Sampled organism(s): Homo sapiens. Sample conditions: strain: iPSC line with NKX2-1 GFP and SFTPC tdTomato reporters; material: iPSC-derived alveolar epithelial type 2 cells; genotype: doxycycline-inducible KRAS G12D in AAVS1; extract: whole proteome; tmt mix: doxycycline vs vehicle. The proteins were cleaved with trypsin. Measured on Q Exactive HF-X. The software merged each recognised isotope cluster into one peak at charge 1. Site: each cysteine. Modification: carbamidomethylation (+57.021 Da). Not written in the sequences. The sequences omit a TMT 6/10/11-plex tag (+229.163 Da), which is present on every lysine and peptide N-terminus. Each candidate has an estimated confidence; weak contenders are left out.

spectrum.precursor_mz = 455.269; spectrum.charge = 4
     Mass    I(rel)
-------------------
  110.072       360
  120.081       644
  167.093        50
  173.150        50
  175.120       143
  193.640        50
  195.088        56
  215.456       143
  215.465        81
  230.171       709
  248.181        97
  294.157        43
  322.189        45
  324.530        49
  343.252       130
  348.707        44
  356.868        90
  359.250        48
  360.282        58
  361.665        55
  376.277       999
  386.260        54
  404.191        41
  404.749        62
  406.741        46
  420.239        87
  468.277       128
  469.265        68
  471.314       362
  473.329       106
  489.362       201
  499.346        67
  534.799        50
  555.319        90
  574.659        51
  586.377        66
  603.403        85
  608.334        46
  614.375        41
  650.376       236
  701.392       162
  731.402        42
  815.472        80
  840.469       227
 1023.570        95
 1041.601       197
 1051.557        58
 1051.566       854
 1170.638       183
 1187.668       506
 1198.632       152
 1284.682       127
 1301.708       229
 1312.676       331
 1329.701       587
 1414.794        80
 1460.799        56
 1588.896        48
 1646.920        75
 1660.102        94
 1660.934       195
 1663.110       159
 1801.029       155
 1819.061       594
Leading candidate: RWERPNFNIK [99%]
Molecular formula: C78[13C]8H134N22[15N]2O19
Bond coverage: 6 of 9
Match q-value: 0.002
Source protein: Large ribosomal subunit protein bL19m (MRPL19, P49406)
Residues: 232-241
Protein's organism: Homo sapiens
Precursor neutral mass: 1817.047 Da
Residues the ladder does not order: W2-E3, R4-N6
Explained peaks: 376.277 [y1]; 489.362 [y2]; 603.403 [y3]; 193.640 [b1^2+]; 701.392 [b3]; 534.799 [b6^2+]; 356.868 [b6^3+]; 608.334 [b7^2+]; 1329.701 [b8]; 359.250 [y1-NH3]; 586.377 [y3-NH3]; 1414.794 [y9-H2O]; 555.319 [b2-NH3]; 840.469 [b4-NH3]; 469.265 [b5-NH3^2+]; 1051.566 [b6-NH3]; 1198.632 [b7-NH3]; 1312.676 [b8-NH3]; 1301.708 [a8]; 120.081 [imm(F)]; 230.171 [cleaved tag]